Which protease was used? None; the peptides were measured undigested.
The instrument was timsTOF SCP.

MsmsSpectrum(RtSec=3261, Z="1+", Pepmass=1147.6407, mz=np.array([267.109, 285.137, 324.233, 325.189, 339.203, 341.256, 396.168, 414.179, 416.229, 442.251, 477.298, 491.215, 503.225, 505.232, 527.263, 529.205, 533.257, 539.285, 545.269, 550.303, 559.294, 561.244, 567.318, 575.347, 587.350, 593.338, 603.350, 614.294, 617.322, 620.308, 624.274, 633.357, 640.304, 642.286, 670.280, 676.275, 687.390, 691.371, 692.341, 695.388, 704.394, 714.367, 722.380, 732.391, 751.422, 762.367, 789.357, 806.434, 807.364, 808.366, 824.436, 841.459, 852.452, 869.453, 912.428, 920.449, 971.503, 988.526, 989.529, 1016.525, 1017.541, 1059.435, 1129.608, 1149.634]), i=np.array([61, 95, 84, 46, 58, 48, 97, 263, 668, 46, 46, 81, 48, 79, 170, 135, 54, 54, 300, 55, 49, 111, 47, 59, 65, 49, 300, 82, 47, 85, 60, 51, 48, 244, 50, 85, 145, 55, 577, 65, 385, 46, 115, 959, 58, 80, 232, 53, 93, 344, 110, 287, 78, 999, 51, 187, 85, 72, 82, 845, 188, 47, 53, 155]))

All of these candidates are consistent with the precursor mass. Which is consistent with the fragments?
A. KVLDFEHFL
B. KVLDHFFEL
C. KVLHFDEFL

Option A, KVLDFEHFL.

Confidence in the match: 90%
Peak labels: {"int EH": 267.109, "int HF": 285.137, "b3": 341.256, "int FEH-H2O": 396.168, "int FEH": 414.179, "y3": 416.229, "int LDFE": 505.232, "y4-H2O": 527.263, "int DFEH": 529.205, "y4": 545.269, "int FEHF": 561.244, "a5": 575.347, "b5": 603.350, "y5": 692.341, "a6": 704.394, "b6": 732.391, "y6-H2O": 789.357, "y6": 807.364, "a7": 841.459, "b7": 869.453, "y7": 920.449, "a8": 988.526, "a8 13C": 989.529, "b8": 1016.525, "b8 13C": 1017.541, "parent-H2O": 1129.608}